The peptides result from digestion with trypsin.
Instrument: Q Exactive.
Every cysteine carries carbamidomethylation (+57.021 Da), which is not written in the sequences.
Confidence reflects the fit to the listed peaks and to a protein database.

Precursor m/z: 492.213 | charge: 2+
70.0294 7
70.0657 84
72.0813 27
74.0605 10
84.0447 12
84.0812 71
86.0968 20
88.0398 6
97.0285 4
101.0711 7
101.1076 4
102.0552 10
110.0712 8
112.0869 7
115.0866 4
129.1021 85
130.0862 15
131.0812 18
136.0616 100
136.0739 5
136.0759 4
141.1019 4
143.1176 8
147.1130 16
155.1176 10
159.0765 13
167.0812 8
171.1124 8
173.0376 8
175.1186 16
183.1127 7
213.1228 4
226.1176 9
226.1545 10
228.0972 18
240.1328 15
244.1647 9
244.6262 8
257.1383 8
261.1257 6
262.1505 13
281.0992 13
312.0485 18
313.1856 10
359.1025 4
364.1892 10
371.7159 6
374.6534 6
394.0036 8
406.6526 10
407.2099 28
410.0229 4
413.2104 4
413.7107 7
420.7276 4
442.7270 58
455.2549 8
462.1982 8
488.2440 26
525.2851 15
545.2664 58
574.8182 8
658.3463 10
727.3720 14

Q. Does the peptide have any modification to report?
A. Modified: yes (phosphorylation on S3).

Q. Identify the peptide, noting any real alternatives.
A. SAS[Phospho]LGPESR [very strong, 99%]

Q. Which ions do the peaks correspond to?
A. [(70.0657, "P immonium"), (545.2664, "y_5+"), (488.2440, "y_4+"), (86.0968, "L/I immonium"), (131.0812, "a_2+"), (228.0972, "b_3-H3PO4+"), (175.1186, "y_1+"), (727.3720, "y_7-H3PO4+"), (159.0765, "b_2+"), (262.1505, "y_2+"), (84.0447, "E-H2O immonium"), (658.3463, "y_6+"), (102.0552, "E immonium"), (364.1892, "y_7-H3PO4++"), (244.6262, "y_4++"), (112.0869, "R-NH3 immonium")]

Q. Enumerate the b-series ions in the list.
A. b2.

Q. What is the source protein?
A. Leukemia NUP98 fusion partner 1 (LNP1, F6YZ78, Macaca mulatta), residues 145 to 153.

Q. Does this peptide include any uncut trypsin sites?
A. It has none.

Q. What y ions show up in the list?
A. y1, y2, y4, y5 and y6.